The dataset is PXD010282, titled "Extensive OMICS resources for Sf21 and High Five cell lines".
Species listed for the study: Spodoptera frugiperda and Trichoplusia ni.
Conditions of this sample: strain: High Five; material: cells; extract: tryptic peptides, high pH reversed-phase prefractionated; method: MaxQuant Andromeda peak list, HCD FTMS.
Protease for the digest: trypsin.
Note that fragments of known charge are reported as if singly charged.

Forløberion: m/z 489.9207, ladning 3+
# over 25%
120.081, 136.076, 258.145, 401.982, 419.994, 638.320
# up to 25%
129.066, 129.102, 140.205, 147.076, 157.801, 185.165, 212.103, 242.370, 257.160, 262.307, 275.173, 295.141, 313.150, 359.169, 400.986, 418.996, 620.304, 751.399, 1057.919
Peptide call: GAPNTLYLFTDQK
Confidence: 0.90
Other candidates: none
Elemental formula: C67H102N16O21
Monoisotopic mass: 1466.7405 Da
Precursor mass error: -0.2 ppm
Matched intensity: 45%
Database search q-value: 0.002
Order taken from the database: G1-A2, P3-Y7, F9-D11, Q12-K13
Peak labels:
- y2, 275.173
- y5, 638.320
- y6, 751.399
- b2, 129.066
- y1-18, 129.102
- y2-18, 257.160
- y2-17, 258.145
- y5-18, 620.304
- PNT-18 internal, 295.141
- PNT internal, 313.150
- immonium F, 120.081
- immonium Y, 136.076